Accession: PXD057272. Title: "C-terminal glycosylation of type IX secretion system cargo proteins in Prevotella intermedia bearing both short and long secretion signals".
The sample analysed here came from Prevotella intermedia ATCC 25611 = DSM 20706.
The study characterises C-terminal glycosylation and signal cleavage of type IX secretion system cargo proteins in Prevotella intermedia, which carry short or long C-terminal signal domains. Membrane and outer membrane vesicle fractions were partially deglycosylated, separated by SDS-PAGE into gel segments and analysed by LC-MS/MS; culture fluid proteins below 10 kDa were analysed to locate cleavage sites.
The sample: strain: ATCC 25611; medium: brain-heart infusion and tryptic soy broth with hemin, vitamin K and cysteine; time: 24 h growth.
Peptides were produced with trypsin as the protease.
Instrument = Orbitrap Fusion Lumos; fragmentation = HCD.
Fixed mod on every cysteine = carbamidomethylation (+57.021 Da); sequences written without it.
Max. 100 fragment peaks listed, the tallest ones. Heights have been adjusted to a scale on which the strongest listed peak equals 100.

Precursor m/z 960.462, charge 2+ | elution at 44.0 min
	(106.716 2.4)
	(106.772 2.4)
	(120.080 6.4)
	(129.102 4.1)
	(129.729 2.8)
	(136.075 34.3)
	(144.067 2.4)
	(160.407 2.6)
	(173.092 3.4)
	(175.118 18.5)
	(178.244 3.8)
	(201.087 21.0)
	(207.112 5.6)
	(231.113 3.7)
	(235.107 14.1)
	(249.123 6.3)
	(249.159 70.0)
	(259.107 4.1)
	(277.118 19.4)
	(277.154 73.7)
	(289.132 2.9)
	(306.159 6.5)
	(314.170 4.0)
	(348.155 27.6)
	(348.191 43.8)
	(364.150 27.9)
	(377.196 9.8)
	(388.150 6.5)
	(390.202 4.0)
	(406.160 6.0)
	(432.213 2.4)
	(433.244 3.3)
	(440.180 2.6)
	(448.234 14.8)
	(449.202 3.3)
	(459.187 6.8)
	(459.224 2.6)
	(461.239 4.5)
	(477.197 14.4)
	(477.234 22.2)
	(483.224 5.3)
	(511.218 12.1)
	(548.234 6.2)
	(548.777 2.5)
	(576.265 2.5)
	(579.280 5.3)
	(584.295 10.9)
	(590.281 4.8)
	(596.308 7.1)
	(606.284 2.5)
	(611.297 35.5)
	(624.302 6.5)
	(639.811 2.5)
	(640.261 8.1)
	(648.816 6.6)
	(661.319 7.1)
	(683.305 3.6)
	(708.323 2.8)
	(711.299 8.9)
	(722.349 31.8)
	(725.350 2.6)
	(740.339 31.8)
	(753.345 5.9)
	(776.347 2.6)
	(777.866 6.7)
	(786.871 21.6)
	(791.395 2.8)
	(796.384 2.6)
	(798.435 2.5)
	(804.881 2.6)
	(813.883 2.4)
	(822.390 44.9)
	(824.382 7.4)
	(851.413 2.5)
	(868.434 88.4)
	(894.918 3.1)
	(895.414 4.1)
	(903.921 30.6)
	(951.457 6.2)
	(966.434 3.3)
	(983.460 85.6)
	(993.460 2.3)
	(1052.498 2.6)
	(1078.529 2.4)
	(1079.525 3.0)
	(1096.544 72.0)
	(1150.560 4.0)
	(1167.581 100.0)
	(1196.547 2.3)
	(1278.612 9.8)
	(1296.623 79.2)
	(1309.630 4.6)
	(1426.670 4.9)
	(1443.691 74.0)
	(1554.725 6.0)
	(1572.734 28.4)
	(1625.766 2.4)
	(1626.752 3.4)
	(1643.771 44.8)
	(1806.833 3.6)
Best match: IYAEFEALDKEYAAMR
Confidence: 0.99
Next best: n/a
Mods: none; Elemental formula: C87H130N20O27S; Matched intensity: 92%; Observed mass: 1918.909 Da; Residues the ladder does not order: none
Fragment assignments: Imm-F (120.080) | Imm-Y (136.075) | internal-AE-CO (173.092) | y1 (175.118) | internal-AE (201.087) | internal-YA-CO (207.112) | internal-YA (235.107) | internal-EF-CO (249.123) | a2 (249.159) | internal-EF-H2O (259.107) | internal-EF (277.118) | b2 (277.154) | y2-NH3 (289.132) | y2 (306.159) | internal-EAL (314.170) | internal-AEF (348.155) | b3 (348.191) | internal-YAE (364.150) | y3 (377.196) | internal-EFE-H2O (388.150) | internal-EFE (406.160) | y4 (448.234) | b4-H2O (459.224) | internal-FEAL (461.239) | internal-AEFE (477.197) | b4 (477.234) | y8-H2O²⁺ (483.224) | internal-YAEF (511.218) | y9²⁺ (548.777) | y10²⁺ (584.295) | a5 (596.308) | y5 (611.297) | b5 (624.302) | y11-H2O²⁺ (639.811) | y11²⁺ (648.816) | y12²⁺ (722.349) | a6 (725.350) | y6 (740.339) | b6 (753.345) | y13-H2O²⁺ (777.866) | y13²⁺ (786.871) | a7 (796.384) | y14-NH3²⁺ (813.883) | y14²⁺ (822.390) | b7 (824.382) | y7-NH3 (851.413) | y7 (868.434) | y15-H2O²⁺ (894.918) | y15-NH3²⁺ (895.414) | y15²⁺ (903.921) | precursor-H2O²⁺ (951.457) | y8-NH3 (966.434) | y8 (983.460) | b9 (1052.498) | y9-H2O (1078.529) | y9-NH3 (1079.525) | y9 (1096.544) | y10-NH3 (1150.560) | y10 (1167.581) | y11-H2O (1278.612) | y11 (1296.623) | b11 (1309.630) | y12-NH3 (1426.670) | y12 (1443.691) | y13-H2O (1554.725) | y13 (1572.734) | y14-H2O (1625.766) | y14-NH3 (1626.752) | y14 (1643.771) | y15 (1806.833)